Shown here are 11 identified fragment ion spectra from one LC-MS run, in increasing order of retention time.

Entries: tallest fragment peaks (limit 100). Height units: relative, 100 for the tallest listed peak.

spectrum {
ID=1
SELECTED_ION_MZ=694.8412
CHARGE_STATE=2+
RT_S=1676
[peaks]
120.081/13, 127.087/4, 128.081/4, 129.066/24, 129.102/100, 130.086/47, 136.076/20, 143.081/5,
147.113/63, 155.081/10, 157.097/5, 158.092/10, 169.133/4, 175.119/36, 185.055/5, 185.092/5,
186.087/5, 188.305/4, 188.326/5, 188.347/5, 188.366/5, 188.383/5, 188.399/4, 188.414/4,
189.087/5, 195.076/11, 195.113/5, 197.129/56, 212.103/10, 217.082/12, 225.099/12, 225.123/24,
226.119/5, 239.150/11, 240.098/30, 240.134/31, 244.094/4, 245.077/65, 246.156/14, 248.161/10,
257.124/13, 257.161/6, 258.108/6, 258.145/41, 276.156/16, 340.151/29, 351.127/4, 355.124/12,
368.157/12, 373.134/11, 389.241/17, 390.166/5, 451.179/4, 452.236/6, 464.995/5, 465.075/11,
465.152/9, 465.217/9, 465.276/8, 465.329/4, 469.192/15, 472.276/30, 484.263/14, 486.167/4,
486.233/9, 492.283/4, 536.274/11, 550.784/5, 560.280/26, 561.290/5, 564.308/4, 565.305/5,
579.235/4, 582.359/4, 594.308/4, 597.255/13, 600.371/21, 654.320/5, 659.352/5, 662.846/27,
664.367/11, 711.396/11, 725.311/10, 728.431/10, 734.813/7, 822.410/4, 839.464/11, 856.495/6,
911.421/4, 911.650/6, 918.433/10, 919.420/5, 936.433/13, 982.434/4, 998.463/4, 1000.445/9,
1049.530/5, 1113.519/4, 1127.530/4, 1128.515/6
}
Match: (pyro)-QIDEQQKM(ox)LEK 0.99
Cleavages seen: 9 of 10
Identified fragments: 129.102 (y1-H2O+) | 130.086 (y1-NH3+) | 147.113 (y1+) | 197.129 (a2+) | 225.123 (b2+) | 258.145 (y2-H2O+) | 276.156 (y2+) | 340.151 (b3+) | 355.124 (internal DEQ-H2O) | 373.134 (internal DEQ) | 389.241 (y3+) | 390.166 (internal M(ox)LE) | 451.179 (b4-H2O+) | 452.236 (y7-NH3++) | 469.192 (b4+) | 472.276 (y4-CH4SO+) | 536.274 (y4+) | 579.235 (b5-H2O+) | 597.255 (b5+) | 600.371 (y5-CH4SO+) | 662.846 (precursor-CH4SO++) | 664.367 (y5+) | 725.311 (b6+) | 728.431 (y6-CH4SO+) | 856.495 (y7-CH4SO+) | 982.434 (b8-H2O+) | 1000.445 (b8+) | 1049.530 (y8+) | 1113.519 (b9+)

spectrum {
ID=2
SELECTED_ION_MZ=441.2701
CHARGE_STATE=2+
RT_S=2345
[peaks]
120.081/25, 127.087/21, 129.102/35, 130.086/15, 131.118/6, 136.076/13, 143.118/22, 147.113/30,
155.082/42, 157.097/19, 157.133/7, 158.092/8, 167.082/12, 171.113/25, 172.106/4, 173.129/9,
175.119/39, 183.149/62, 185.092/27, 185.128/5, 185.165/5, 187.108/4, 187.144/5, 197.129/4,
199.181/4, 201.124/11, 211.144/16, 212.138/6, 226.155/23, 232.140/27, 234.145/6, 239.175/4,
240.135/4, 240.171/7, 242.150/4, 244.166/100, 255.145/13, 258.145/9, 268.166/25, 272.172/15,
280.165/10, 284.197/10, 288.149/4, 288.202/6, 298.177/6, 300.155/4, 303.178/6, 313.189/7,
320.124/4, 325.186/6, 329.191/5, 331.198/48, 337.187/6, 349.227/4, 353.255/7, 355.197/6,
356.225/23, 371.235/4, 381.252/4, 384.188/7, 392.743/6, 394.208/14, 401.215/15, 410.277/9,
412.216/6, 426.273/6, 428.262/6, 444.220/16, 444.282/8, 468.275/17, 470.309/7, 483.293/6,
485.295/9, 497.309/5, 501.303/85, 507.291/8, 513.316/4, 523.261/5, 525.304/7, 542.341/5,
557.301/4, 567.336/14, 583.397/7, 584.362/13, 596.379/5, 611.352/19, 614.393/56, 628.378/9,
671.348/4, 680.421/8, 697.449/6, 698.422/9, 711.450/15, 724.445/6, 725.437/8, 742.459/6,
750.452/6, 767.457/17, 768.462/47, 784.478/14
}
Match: KEPGVVPR 0.90
Cleavages seen: 6 of 7
Identified fragments: 158.092 (y1-NH3+) | 175.119 (y1+) | 240.135 (b2-H2O+) | 255.145 (y2-NH3+) | 258.145 (b2+) | 272.172 (y2+) | 337.187 (b3-H2O+) | 355.197 (b3+) | 371.235 (y3+) | 394.208 (b4-H2O+) | 412.216 (b4+) | 470.309 (y4+)

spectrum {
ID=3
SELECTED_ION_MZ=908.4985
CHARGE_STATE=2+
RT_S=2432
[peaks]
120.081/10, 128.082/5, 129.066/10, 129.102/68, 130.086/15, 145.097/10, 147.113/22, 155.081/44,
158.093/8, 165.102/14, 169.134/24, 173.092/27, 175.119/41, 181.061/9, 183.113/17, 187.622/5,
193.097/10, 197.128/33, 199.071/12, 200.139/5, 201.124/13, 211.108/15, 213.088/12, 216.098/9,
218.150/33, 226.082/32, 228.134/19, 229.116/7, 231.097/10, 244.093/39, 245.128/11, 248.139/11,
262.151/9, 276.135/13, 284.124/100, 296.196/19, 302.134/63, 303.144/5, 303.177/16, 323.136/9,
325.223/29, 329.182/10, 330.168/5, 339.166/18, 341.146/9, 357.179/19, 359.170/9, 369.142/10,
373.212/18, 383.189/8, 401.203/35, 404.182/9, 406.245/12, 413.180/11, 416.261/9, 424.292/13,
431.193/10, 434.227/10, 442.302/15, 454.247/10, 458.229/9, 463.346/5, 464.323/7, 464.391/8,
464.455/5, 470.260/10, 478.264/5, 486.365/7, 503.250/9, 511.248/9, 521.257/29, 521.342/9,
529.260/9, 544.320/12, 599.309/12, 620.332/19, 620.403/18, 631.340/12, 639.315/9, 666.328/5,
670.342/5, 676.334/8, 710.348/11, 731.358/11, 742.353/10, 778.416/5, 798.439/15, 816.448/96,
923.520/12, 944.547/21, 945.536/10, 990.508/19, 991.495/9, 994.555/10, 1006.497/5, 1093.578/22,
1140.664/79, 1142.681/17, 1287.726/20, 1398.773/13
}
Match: ATEVQFPVKPVVSSEAK 0.99
Cleavages seen: 11 of 16
Identified fragments: 120.081 (imm(F)) | 129.102 (y1-H2O+) | 130.086 (y1-NH3+) | 145.097 (a2+) | 147.113 (y1+) | 155.081 (b2-H2O+) | 169.134 (internal PV-CO) | 173.092 (b2+) | 197.128 (internal PV) | 200.139 (y2-H2O+) | 201.124 (y2-NH3+) | 211.108 (internal EV-H2O) | 213.088 (internal TE-H2O) | 218.150 (y2+) | 228.134 (internal VQ) | 229.116 (internal EV) | 231.097 (internal TE) | 245.128 (internal FP) | 248.139 (internal QF-CO) | 276.135 (internal QF) | 284.124 (b3-H2O+) | 296.196 (internal PVV) | 302.134 (b3+) | 325.223 (internal PVK) | 329.182 (y3-H2O+) | 330.168 (y3-NH3+) | 339.166 (internal EVQ-H2O) | 357.179 (internal EVQ) | 383.189 (b4-H2O+) | 401.203 (b4+) | 424.292 (internal VKPV) | 434.227 (y4+) | 470.260 (internal PVVSS) | 503.250 (y5-H2O+) | 511.248 (b5-H2O+) | 521.257 (y5+) | 521.342 (internal PVKPV) | 529.260 (b5+) | 676.334 (b6+) | 798.439 (y8-H2O+) | 816.448 (y8+) | 944.547 (y9+) | 1140.664 (y11+) | 1287.726 (y12+) | 1398.773 (y13-NH3+)

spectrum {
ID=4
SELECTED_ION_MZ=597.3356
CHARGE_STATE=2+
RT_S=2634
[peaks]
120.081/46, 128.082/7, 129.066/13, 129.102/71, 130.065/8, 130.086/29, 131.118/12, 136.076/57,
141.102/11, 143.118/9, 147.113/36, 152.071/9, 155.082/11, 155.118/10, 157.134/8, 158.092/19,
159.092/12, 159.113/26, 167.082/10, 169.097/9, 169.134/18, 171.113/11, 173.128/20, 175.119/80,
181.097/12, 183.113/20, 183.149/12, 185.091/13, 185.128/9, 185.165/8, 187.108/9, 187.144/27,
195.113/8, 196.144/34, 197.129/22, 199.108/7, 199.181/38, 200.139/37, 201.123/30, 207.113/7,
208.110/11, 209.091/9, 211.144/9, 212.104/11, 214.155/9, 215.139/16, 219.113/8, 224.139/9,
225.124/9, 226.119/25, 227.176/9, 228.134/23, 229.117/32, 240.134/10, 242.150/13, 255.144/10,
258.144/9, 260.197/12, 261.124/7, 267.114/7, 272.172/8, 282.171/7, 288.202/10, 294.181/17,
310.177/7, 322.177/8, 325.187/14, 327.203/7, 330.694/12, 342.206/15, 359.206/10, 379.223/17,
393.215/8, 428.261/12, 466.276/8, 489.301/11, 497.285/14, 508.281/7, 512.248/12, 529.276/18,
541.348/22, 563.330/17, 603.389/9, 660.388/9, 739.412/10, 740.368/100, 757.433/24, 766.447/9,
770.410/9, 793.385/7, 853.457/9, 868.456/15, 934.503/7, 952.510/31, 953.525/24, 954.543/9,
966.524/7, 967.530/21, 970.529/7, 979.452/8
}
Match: IQGEYTLTLR 0.99
Cleavages seen: 5 of 9
Identified fragments: 136.076 (imm(Y)) | 158.092 (y1-NH3+) | 175.119 (y1+) | 214.155 (a2+) | 224.139 (b2-H2O+) | 225.124 (b2-NH3+) | 242.150 (b2+) | 288.202 (y2+) | 603.389 (y5+) | 766.447 (y6+) | 934.503 (y8-H2O+) | 952.510 (y8+)

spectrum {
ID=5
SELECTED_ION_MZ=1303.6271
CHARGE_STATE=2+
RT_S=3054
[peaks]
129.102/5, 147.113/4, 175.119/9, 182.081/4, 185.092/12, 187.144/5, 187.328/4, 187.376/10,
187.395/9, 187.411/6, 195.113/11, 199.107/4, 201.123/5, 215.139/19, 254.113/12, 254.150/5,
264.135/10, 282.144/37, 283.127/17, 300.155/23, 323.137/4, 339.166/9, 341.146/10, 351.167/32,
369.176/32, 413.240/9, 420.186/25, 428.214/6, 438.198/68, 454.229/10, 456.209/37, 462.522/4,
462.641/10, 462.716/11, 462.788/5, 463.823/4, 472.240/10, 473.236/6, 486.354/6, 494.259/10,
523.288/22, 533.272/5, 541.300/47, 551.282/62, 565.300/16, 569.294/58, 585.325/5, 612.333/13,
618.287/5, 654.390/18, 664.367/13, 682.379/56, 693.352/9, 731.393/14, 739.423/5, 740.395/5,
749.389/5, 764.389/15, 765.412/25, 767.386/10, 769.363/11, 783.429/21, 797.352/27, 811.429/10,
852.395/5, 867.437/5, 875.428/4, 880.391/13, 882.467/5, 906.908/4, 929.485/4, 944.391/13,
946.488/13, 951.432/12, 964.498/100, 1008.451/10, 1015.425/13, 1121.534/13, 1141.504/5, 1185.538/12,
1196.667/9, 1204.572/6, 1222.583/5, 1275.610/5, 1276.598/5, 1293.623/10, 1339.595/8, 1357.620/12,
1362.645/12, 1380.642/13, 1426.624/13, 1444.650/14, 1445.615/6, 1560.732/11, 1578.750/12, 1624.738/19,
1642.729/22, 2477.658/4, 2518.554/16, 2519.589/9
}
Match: SNSSGNLHM(ox)AGLTASPTPPSSSIITY 0.90
Cleavages seen: 10 of 25
Identified fragments: 182.081 (y1+) | 264.135 (internal PPS-H2O) | 282.144 (internal PPS) | 283.127 (y2+) | 369.176 (internal PPSS) | 456.209 (internal PPSSS) | 472.240 (internal PSSSI) | 569.294 (internal PPSSSI) | 585.325 (internal PSSSII) | 769.363 (a8+) | 797.352 (b8+) | 867.437 (y8+) | 880.391 (b9-CH4SO+) | 944.391 (b9+) | 946.488 (y9-H2O+) | 951.432 (b10-CH4SO+) | 964.498 (y9+) | 1008.451 (b11-CH4SO+) | 1015.425 (b10+) | 1121.534 (b12-CH4SO+) | 1185.538 (b12+) | 1204.572 (b25-NH3++) | 1222.583 (b13-CH4SO+) | 1293.623 (b14-CH4SO+) | 1339.595 (b14-H2O+) | 1357.620 (b14+) | 1380.642 (b15-CH4SO+) | 1426.624 (b15-H2O+) | 1444.650 (b15+) | 1578.750 (b17-CH4SO+) | 1624.738 (b17-H2O+) | 1642.729 (b17+)

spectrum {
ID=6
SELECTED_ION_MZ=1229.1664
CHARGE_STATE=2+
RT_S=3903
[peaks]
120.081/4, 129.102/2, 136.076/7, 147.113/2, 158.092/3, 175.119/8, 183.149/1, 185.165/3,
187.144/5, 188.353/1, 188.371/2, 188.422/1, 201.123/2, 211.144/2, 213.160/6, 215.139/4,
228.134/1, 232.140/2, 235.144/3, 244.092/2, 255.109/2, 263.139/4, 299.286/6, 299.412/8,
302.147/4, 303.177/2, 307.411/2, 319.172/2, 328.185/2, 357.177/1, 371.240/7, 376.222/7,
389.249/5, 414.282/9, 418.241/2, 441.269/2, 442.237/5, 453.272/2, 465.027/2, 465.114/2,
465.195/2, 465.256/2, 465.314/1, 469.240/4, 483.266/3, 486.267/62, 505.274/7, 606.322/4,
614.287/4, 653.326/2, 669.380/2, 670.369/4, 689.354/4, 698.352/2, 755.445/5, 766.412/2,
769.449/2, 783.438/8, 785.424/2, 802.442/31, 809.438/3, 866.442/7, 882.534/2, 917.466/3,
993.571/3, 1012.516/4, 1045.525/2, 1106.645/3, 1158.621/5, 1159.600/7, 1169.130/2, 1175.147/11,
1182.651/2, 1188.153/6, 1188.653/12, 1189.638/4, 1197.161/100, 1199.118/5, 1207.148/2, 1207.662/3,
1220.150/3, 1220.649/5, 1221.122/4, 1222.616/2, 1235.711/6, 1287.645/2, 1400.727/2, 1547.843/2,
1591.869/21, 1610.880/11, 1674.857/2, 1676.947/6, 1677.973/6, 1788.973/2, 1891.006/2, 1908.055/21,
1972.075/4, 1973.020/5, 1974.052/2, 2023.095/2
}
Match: TLRDPSLPLLELQDIM(ox)TSVSGR 0.99
Cleavages seen: 14 of 21
Identified fragments: 158.092 (y1-NH3+) | 175.119 (y1+) | 187.144 (a2+) | 215.139 (b2+) | 232.140 (y2+) | 302.147 (y3-NH3+) | 319.172 (y3+) | 357.177 (internal LQD) | 371.240 (b3+) | 418.241 (y4+) | 453.272 (internal PLLE) | 469.240 (b4-NH3+) | 486.267 (b4+) | 505.274 (y5+) | 606.322 (y6+) | 653.326 (b6-NH3+) | 689.354 (y7-CH4SO+) | 755.445 (a7+) | 766.412 (b7-NH3+) | 783.438 (b7+) | 802.442 (y8-CH4SO+) | 866.442 (y8+) | 917.466 (y9-CH4SO+) | 993.571 (b9+) | 1045.525 (y10-CH4SO+) | 1106.645 (b10+) | 1197.161 (precursor-CH4SO++) | 1220.150 (precursor-H2O++) | 1220.649 (precursor-NH3++) | 1222.616 (y11+) | 1235.711 (b11+) | 1591.869 (b14+) | 1610.880 (y15-CH4SO+) | 1674.857 (y15+) | 1908.055 (y18-CH4SO+)

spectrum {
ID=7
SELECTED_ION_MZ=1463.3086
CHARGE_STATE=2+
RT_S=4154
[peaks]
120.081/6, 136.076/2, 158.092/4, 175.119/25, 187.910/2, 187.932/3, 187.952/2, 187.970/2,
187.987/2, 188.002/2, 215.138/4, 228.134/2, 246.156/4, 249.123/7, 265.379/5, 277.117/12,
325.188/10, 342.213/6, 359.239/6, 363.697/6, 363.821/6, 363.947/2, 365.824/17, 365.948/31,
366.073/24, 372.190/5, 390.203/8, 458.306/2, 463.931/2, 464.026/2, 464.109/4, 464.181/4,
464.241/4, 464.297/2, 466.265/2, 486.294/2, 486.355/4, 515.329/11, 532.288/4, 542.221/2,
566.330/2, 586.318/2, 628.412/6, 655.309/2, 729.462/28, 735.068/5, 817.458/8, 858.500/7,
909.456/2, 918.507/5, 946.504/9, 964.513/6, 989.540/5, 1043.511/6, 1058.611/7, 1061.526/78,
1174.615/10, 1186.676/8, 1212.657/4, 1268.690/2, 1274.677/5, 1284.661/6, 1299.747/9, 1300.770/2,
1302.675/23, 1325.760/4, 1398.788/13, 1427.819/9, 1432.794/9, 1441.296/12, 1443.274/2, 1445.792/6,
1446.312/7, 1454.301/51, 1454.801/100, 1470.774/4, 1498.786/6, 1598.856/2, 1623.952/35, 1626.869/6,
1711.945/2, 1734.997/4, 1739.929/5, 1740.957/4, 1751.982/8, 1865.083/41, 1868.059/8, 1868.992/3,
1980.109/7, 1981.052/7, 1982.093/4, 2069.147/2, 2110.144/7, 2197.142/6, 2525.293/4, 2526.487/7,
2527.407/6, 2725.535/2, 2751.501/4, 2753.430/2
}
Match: EFLLTGREDLQPVQIQSLETLGVLAR 0.99
Cleavages seen: 20 of 25
Identified fragments: 120.081 (imm(F)) | 158.092 (y1-NH3+) | 175.119 (y1+) | 215.138 (internal LT) | 228.134 (internal VQ) | 246.156 (y2+) | 249.123 (a2+) | 277.117 (b2+) | 325.188 (internal QPV) | 342.213 (y3-NH3+) | 359.239 (y3+) | 372.190 (b3-H2O+) | 390.203 (b3+) | 458.306 (y4+) | 515.329 (y5+) | 566.330 (internal PVQIQ) | 586.318 (b5-H2O+) | 628.412 (y6+) | 729.462 (y7+) | 817.458 (b7+) | 858.500 (y8+) | 918.507 (a8+) | 946.504 (b8+) | 1043.511 (b9-H2O+) | 1058.611 (y10+) | 1061.526 (b9+) | 1174.615 (b10+) | 1186.676 (y11+) | 1268.690 (y23++) | 1274.677 (a11+) | 1284.661 (b11-H2O+) | 1299.747 (y12+) | 1302.675 (b11+) | 1398.788 (y25++) | 1427.819 (y13+) | 1454.301 (precursor-H2O++) | 1454.801 (precursor-NH3++) | 1498.786 (b13+) | 1598.856 (a14+) | 1623.952 (y15+) | 1626.869 (b14+) | 1711.945 (a15+) | 1734.997 (y16-NH3+) | 1739.929 (b15+) | 1751.982 (y16+) | 1865.083 (y17+) | 1980.109 (y18+) | 2197.142 (b19+) | 2751.501 (b25+)

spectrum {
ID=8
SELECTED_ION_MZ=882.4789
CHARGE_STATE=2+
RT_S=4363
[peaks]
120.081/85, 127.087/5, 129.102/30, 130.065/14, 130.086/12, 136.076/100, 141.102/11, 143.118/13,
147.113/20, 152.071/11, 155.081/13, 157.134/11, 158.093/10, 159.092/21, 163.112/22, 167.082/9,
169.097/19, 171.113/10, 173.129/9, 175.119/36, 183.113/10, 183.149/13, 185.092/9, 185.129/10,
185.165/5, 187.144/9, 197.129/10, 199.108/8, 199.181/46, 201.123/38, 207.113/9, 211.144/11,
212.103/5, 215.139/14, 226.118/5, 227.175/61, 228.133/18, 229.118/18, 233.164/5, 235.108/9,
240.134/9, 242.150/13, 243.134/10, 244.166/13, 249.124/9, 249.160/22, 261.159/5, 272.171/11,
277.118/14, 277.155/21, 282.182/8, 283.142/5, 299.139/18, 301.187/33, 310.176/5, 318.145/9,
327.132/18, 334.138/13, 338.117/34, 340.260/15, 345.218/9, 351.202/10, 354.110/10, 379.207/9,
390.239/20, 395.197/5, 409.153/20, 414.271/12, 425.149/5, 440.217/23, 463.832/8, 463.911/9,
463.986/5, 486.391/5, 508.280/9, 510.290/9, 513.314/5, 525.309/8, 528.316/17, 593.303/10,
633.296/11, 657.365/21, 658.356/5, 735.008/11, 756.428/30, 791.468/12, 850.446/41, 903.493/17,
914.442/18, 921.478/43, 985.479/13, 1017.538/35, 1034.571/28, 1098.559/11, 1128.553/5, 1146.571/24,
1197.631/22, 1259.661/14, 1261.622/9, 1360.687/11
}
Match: ILLYYIAGSLSTM(ox)FR 0.99
Cleavages seen: 7 of 14
Identified fragments: 120.081 (imm(F)) | 136.076 (imm(Y)) | 158.093 (y1-NH3+) | 175.119 (y1+) | 199.181 (a2+) | 227.175 (b2+) | 242.150 (internal IAG) | 340.260 (b3+) | 390.239 (internal LLY) | 440.217 (internal LYY) | 593.303 (y5-CH4SO+) | 850.446 (y8-CH4SO+) | 914.442 (y8+) | 921.478 (y9-CH4SO+) | 985.479 (y9+) | 1034.571 (y10-CH4SO+) | 1098.559 (y10+) | 1197.631 (y11-CH4SO+) | 1261.622 (y11+) | 1360.687 (y12-CH4SO+)

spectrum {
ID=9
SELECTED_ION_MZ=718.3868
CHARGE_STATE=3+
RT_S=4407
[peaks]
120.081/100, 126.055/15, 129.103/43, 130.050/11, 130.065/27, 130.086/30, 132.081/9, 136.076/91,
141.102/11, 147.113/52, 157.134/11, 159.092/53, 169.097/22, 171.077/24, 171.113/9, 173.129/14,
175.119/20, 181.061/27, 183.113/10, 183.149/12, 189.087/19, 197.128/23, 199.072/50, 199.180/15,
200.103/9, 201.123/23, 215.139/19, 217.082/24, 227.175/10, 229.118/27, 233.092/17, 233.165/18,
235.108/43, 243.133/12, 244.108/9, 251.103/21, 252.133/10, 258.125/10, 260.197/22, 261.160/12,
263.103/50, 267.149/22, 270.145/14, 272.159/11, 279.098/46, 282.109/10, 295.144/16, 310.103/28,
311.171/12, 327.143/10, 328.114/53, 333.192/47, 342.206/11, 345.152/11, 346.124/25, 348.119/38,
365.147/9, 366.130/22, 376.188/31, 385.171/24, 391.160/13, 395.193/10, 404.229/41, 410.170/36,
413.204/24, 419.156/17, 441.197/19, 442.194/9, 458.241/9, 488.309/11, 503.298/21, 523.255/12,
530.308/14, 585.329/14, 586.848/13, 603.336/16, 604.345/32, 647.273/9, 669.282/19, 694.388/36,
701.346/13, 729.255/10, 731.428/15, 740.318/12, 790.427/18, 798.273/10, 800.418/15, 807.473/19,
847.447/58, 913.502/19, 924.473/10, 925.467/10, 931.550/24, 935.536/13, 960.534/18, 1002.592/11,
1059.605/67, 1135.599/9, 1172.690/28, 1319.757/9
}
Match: ESEIIDFFLGASLKDEVLK 0.99
Cleavages seen: 12 of 18
Identified fragments: 120.081 (imm(F)) | 129.103 (y1-H2O+) | 130.086 (y1-NH3+) | 147.113 (y1+) | 189.087 (a2+) | 199.072 (b2-H2O+) | 217.082 (b2+) | 260.197 (y2+) | 272.159 (internal ASL) | 328.114 (b3-H2O+) | 346.124 (b3+) | 376.188 (internal IDF) | 410.170 (internal DFF) | 441.197 (b4-H2O+) | 488.309 (y4+) | 523.255 (internal IDFF) | 530.308 (y10++) | 585.329 (y5-H2O+) | 586.848 (y11++) | 603.336 (y5+) | 731.428 (y6+) | 931.550 (y8+) | 1002.592 (y9+) | 1059.605 (y10+) | 1172.690 (y11+) | 1319.757 (y12+)
Likely also present: YDSAPATDGSGTALGWTVAWK, 3+, precursor 718.68. Ions: 279.098 (b2+) | 333.192 (y2+) | 366.130 (b3+) | 404.229 (y3+) | 503.298 (y4+) | 604.345 (y5+) | 790.427 (y6+) | 847.447 (y7+) | 960.534 (y8+)

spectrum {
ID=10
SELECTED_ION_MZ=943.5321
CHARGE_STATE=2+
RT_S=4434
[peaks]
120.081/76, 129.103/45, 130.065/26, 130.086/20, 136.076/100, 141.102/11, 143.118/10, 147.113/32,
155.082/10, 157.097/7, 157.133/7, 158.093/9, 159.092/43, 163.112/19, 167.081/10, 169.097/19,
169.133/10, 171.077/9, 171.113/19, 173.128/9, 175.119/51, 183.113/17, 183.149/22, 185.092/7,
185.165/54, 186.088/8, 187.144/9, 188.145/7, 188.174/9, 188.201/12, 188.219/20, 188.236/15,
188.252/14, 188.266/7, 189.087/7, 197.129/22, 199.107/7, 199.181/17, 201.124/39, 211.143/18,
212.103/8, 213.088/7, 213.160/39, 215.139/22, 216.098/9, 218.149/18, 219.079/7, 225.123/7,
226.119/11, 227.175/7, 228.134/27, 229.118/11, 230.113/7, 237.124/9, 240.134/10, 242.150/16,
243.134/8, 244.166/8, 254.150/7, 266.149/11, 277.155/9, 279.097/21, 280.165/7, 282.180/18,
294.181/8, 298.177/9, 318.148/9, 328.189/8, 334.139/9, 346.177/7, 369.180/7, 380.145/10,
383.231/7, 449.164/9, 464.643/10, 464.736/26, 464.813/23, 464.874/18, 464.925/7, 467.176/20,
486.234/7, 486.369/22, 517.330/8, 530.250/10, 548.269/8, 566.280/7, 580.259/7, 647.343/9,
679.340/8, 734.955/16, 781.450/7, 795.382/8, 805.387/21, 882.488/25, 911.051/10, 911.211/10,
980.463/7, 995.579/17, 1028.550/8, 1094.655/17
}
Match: VLSTYDIVITTYSLVAK 0.99
Cleavages seen: 9 of 16
Identified fragments: 129.103 (y1-H2O+) | 130.086 (y1-NH3+) | 136.076 (imm(Y)) | 147.113 (y1+) | 185.165 (a2+) | 201.124 (y2-NH3+) | 213.160 (b2+) | 218.149 (y2+) | 282.180 (b3-H2O+) | 328.189 (internal DIV) | 380.145 (internal TYD) | 383.231 (b4-H2O+) | 467.176 (internal STYD) | 517.330 (y5+) | 679.340 (b6+) | 781.450 (y7+) | 882.488 (y8+) | 995.579 (y9+) | 1094.655 (y10+)

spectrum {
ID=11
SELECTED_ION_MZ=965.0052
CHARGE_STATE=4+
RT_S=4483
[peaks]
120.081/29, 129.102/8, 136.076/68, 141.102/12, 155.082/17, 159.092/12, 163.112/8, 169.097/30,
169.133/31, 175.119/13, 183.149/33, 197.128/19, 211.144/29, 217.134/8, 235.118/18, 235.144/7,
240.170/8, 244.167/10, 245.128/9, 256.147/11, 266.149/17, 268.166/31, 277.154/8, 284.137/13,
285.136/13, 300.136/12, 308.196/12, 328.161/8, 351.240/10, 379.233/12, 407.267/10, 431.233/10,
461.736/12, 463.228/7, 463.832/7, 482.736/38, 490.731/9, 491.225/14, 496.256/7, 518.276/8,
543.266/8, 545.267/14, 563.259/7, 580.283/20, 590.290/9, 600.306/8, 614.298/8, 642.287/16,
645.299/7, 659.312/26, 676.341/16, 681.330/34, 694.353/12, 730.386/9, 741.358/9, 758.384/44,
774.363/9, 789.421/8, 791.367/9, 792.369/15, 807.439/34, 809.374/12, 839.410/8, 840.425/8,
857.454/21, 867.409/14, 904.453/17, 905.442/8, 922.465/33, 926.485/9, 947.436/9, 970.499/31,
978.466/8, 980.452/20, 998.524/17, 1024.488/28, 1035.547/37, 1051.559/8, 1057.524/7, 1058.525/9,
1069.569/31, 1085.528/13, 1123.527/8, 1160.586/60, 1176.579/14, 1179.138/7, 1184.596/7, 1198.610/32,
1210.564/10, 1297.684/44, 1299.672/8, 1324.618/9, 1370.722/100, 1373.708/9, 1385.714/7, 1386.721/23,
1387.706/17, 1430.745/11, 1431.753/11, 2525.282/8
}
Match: IDPHTGTSILYVPAVYGGNVVM(ox)SVPLPVPWTGYQGR 0.90
Cleavages seen: 13 of 35
Identified fragments: 136.076 (imm(Y)) | 159.092 (imm(W)) | 175.119 (y1+) | 268.166 (internal VPA) | 308.196 (internal PLP) | 328.161 (internal GGNV) | 407.267 (internal VPLP) | 461.736 (b9++) | 463.228 (b4+) | 482.736 (y8++) | 518.276 (b10++) | 563.259 (y5-NH3+) | 580.283 (y5+) | 681.330 (y6+) | 791.367 (b8-H2O+) | 809.374 (b8+) | 867.409 (y7+) | 904.453 (b9-H2O+) | 922.465 (b9+) | 947.436 (y8-NH3+) | 1035.547 (b10+) | 1160.586 (y10+) | 1198.610 (b11+) | 1297.684 (b12+) | 1370.722 (y12+)

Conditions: Organism: Homo sapiens. The sample: strain: HEK293T; material: cells; genotype: overexpression of SFB-tagged ASF1B; treatment: bait: SFB-ASF1B; extract: tandem affinity purification. The protein sample was treated with trypsin for digestion. Which instrument and fragmentation? Q Exactive HF and HCD.